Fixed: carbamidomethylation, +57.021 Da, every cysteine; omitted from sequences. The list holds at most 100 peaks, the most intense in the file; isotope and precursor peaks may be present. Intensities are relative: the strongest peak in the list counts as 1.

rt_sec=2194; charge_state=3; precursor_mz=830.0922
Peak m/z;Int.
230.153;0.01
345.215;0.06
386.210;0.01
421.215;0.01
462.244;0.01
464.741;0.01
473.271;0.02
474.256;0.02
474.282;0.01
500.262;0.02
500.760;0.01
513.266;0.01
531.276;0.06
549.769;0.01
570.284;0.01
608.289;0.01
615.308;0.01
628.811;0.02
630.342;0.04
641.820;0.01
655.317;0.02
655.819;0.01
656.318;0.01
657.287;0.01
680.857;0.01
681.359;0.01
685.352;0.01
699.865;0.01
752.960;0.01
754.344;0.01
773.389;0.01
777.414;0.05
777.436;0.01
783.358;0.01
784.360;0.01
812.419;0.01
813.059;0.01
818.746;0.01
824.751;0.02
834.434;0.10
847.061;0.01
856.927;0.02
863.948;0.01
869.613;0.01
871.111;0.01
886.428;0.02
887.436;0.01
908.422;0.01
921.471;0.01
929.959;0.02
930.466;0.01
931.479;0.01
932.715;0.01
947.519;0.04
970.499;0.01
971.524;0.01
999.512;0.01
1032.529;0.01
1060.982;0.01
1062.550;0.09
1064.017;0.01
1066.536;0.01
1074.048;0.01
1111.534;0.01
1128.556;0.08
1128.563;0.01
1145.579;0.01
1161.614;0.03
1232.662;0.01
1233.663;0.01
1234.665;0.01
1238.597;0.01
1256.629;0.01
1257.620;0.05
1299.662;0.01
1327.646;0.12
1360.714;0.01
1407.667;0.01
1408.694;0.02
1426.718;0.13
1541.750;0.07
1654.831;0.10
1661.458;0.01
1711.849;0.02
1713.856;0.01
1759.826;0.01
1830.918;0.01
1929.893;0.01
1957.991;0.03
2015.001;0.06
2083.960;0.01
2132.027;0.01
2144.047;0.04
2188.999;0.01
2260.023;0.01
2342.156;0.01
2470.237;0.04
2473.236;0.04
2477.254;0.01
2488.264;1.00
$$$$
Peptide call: TKKDPDSNIEQAVDLGFVGEPTK
Certainty: 99%
Molecular formula: C108H174N28O39
Theoretical neutral mass: 2487.2493 Da
Share of listed intensity explained: 84%
Backbone bonds with an ion: 17 of 22
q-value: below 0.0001
Protein: Acetylglutamate kinase (argB, B8GYF5)
Interpreted peaks: 230.153 b2+, 345.215 y3+, 473.271 b4+, 474.256 y4+, 500.262 b9++, 500.760 b9++ iso1, 513.266 y5-H2O+, 531.276 y5+, 628.811 b11++, 630.342 y6+, 655.317 b12-H2O++, 655.819 b12-H2O++ iso1, 656.318 b12-H2O++ iso2, 680.857 y13++, 681.359 y13++ iso1, 685.352 b6+, 777.414 y7+, 834.434 y8+, 886.428 b8+, 887.436 b8+ iso1, 929.959 b17++, 930.466 b17++ iso1, 947.519 y9+, 970.499 b18-H2O++, 999.512 b9+, 1062.550 y10+, 1064.017 b20-NH3++, 1111.534 b10-NH3+, 1128.556 b10+, 1161.614 y11+, 1232.662 y12+, 1233.663 y12+ iso1, 1238.597 b11-H2O+, 1299.662 a12+, 1327.646 b12+, 1360.714 y13+, 1408.694 b13-H2O+, 1426.718 b13+, 1541.750 b14+, 1654.831 b15+, 1711.849 b16+, 1957.991 b18+, 2015.001 b19+, 2144.047 b20+, 2342.156 b22+, 2488.264 precursor+

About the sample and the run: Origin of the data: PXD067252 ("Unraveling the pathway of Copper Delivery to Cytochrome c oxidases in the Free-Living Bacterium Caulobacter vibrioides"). This one is from Caulobacter vibrioides NA1000. Proteolysis was carried out with trypsin. What were the spectra measured on? timsTOF Pro.